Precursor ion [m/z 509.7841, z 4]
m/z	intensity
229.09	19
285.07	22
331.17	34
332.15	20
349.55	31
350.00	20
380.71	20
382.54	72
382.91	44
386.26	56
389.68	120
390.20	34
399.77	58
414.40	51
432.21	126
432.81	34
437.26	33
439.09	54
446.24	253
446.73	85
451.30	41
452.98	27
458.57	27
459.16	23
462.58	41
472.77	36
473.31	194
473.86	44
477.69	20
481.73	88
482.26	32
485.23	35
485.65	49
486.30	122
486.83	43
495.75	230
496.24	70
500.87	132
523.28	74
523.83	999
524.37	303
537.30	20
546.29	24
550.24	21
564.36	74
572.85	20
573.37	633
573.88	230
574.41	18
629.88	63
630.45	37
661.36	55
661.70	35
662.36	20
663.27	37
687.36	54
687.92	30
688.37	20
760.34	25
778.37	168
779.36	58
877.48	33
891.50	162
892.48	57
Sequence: IEHGPEDLVTFHPIK(tmtpro) (prob. 99%)
Molecular formula: C88[13C]7H147N21[15N]2O26; Protein's organism: Streptomyces formicae; Stretches of unproven order: I1-G4, P5-E6, F11-H12, P13-I14
Identified fragments: 389.68 [b7^2], 437.26 [b4], 446.24 [b8^2], 451.30 [y1], 473.31 [y5^2], 495.75 [b9^2], 523.83 [y6^2], 573.37 [y7^2], 629.88 [y8^2], 661.36 [y3], 663.27 [b6], 687.36 [y9^2], 778.37 [b7], 779.36 [b7 13C], 891.50 [b8], 892.48 [b8 13C]

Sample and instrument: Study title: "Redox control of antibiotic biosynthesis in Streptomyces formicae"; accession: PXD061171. Organism: Streptomyces formicae. The sample: material: whole-cell biomass; medium: SFM agar; time: 5 days growth. Protease for the digest: trypsin. Fragmentation was carried out by CID, with Orbitrap Eclipse as the instrument. Fragment m/z values are accurate only to about 0.5.